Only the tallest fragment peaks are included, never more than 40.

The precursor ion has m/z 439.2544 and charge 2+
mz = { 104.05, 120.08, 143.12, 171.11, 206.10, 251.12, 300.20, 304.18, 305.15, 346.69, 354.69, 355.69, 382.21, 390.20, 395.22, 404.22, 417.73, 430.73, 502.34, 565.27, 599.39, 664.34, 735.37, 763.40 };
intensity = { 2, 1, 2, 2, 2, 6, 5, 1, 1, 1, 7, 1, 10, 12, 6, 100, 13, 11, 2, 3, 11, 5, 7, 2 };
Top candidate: MFPLRTL
Conf.: low
Neutral mass: 876.494 Da
Labelled peaks: 502.34 -> y(4), 599.39 -> y(5), 300.20 -> y(5)(2+), 251.12 -> a(2), 430.73 -> prec-NH3(2+), 104.05 -> imm. M, 120.08 -> imm. F

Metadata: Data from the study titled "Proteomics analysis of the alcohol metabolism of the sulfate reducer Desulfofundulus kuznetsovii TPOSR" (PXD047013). Origin (species): Desulfofundulus sp. TPOSR. Conditions of this sample: strain: TPOSR (DSM 110707); genome: GCF_011393055.1; material: cells; treatment: methanol (20 mM) as electron donor; time: mid-exponential phase. The proteins were cleaved with trypsin. These are HCD spectra acquired on Orbitrap Exploris 480.